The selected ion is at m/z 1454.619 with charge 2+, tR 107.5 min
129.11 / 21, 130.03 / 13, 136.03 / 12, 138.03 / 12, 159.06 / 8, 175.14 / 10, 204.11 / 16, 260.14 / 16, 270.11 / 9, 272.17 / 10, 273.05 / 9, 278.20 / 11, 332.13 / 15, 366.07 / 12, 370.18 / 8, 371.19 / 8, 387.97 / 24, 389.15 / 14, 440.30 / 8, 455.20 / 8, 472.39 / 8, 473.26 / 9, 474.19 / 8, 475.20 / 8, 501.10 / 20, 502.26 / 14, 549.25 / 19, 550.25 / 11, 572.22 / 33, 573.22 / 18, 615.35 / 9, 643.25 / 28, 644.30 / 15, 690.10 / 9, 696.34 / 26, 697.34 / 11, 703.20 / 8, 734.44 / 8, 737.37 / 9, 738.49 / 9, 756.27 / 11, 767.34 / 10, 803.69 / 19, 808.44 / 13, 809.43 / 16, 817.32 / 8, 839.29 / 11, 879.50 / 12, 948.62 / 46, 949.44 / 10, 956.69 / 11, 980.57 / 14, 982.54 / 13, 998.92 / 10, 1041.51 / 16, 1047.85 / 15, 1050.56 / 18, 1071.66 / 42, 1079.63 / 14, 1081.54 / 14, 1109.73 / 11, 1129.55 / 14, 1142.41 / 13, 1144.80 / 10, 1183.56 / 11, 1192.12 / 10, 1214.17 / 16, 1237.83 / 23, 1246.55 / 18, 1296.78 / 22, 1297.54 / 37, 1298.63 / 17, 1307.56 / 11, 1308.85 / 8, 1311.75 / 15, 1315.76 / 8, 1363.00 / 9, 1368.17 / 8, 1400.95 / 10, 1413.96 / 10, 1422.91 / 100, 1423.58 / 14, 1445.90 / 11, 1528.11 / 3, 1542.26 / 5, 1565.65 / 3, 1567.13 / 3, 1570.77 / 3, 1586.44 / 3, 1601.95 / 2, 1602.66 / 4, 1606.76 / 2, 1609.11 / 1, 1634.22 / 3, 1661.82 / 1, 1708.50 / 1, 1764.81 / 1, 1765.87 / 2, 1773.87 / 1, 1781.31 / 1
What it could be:
1. [Acetyl]-MEDSM[Oxidation]DMDMSPLRPQNYLFGCELK, 0.75
2. [Acetyl]-M[Oxidation]EDSMDMDMSPLRPQNYLFGCELK, 0.20
Observed mass: 2907.223 Da
Assigned peaks, taking the likeliest candidate:
260.14 y2
549.25 y5
696.34 y6
809.43 y7
1311.75 y11
734.44 y12++
948.62 y16++
1071.66 y18++
1368.17 y23++
767.34 b6
1050.56 b17++
129.11 y1-H2O
136.03 Y immonium
697.34 y6 M+1

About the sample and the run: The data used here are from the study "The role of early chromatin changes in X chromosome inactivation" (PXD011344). Species sampled: Mus musculus. Experimental condition: strain: TX1072 female embryonic stem cell line or derived clone; material: embryonic stem cell nuclear extract; extract: anti-FLAG immunoprecipitation, on-bead digest. Proteolytic enzyme: trypsin. The instrument in this experiment was Orbitrap Fusion; ions were fragmented by HCD. Fragment m/z values are accurate only to about 0.5.